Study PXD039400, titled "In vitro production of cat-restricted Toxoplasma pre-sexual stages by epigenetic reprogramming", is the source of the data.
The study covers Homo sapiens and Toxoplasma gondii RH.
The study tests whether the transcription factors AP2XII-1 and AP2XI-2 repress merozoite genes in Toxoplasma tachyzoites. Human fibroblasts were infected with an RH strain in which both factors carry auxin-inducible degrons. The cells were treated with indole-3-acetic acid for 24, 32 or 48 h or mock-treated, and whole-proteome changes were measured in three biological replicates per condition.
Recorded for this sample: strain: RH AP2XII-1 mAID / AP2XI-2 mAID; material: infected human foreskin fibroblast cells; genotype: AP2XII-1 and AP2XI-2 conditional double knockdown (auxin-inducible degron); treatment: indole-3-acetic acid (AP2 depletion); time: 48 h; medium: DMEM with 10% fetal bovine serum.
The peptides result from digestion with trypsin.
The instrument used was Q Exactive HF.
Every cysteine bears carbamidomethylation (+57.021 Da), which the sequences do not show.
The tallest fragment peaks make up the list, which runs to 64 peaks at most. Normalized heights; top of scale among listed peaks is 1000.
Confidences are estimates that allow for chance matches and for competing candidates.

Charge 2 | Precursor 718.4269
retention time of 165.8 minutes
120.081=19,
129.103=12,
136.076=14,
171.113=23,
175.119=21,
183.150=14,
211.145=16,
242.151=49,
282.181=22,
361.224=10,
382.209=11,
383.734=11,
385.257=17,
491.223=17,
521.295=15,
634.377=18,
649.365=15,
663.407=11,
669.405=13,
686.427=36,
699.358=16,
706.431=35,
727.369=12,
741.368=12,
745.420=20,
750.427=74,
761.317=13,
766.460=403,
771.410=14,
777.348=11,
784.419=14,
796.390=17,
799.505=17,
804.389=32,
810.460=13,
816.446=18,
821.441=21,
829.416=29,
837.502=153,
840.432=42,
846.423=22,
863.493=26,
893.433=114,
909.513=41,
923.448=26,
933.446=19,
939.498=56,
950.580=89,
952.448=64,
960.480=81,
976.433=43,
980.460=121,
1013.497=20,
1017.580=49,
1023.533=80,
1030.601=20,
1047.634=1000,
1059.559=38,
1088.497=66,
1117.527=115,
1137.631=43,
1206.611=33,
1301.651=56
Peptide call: VAAFPLAPGVQPLR
Probability: 99%
Next best: none found
Mods: none
Theoretical neutral mass: 1434.8347 Da
Matched intensity: 53%
Bonds covered: 9 of 13
Taxon: Toxoplasma gondii
Residues whose order the peaks leave open: V1-A2, G9-Q11, P12-L13
Peak labels:
120.081=19 = immonium F,
129.103=12 = none,
136.076=14 = none,
171.113=23 = b2,
175.119=21 = y1,
183.150=14 = internal PL-28,
211.145=16 = internal PL,
242.151=49 = b3,
282.181=22 = internal PLA,
361.224=10 = none,
382.209=11 = internal PGVQ,
383.734=11 = y7^2+,
385.257=17 = y3,
491.223=17 = none,
521.295=15 = none,
634.377=18 = none,
649.365=15 = none,
663.407=11 = none,
669.405=13 = y6,
686.427=36 = none,
699.358=16 = none,
706.431=35 = none,
727.369=12 = none,
741.368=12 = none,
745.420=20 = none,
750.427=74 = none,
761.317=13 = none,
766.460=403 = y7,
771.410=14 = none,
777.348=11 = none,
784.419=14 = none,
796.390=17 = none,
799.505=17 = none,
804.389=32 = none,
810.460=13 = none,
816.446=18 = none,
821.441=21 = none,
829.416=29 = none,
837.502=153 = y8,
840.432=42 = none,
846.423=22 = none,
863.493=26 = none,
893.433=114 = none,
909.513=41 = none,
923.448=26 = none,
933.446=19 = none,
939.498=56 = none,
950.580=89 = y9,
952.448=64 = none,
960.480=81 = none,
976.433=43 = none,
980.460=121 = none,
1013.497=20 = none,
1017.580=49 = none,
1023.533=80 = none,
1030.601=20 = y10-17,
1047.634=1000 = y10,
1059.559=38 = none,
1088.497=66 = none,
1117.527=115 = none,
1137.631=43 = none,
1206.611=33 = none,
1301.651=56 = none